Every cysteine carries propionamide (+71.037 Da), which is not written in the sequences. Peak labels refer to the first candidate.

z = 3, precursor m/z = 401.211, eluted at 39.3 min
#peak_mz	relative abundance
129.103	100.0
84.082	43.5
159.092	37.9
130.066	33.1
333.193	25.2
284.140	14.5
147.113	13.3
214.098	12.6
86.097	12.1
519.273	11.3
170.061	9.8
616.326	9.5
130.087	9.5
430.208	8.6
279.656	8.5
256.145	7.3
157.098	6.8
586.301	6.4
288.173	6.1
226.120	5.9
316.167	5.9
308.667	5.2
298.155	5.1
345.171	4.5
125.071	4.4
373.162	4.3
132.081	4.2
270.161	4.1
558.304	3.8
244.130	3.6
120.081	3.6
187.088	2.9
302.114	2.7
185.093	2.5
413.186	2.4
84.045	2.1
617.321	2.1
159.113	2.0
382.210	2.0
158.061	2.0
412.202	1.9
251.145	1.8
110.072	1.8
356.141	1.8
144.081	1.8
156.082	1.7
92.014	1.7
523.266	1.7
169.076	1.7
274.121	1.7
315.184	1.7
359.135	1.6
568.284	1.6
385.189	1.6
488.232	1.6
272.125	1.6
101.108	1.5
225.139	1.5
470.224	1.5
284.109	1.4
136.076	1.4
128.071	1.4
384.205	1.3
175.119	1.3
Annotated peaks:
- 147.113: y1 +K
- 333.193: y2 +W
- 519.273: y3 +W
- 616.326: y4 +P
- 308.667: y4^2
- 523.266: y7^2 +KDW
- 157.098: b2 +GV
- 586.301: b5 +KDW
- 130.087: y1-NH3
- 315.184: y2-H2O
- 316.167: y2-NH3
- 382.210: b4-H2O
- 568.284: b5-H2O
- 129.103: a2
- 558.304: a5
- 244.130: int KD
- 256.145: int WP-CO
- 274.121: int DW-CO
- 284.140: int WP
- 302.114: int DW
- 430.208: int KDW
- 84.082: K-NH3 immonium
- 101.108: K immonium
- 159.092: W immonium
Call: GVKDWPWWK - 0.99
Modifications: none; Explained intensity: 66%; From protein: Unconventional myosin-XVIIIa (MYO18A, Q92614); Location: 1230-1238; Order not fixed by the main ion series: G1-V2, K3-W5

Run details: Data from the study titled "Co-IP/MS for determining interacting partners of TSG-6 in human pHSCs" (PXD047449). The material is from Homo sapiens. Sample details: material: primary hepatic stellate cells; treatment: recombinant His-tagged TSG-6; time: 2 h; extract: anti-His tag co-immunoprecipitation. Enzyme: trypsin. Tandem mass spectra were obtained on Orbitrap Fusion by means of HCD fragmentation.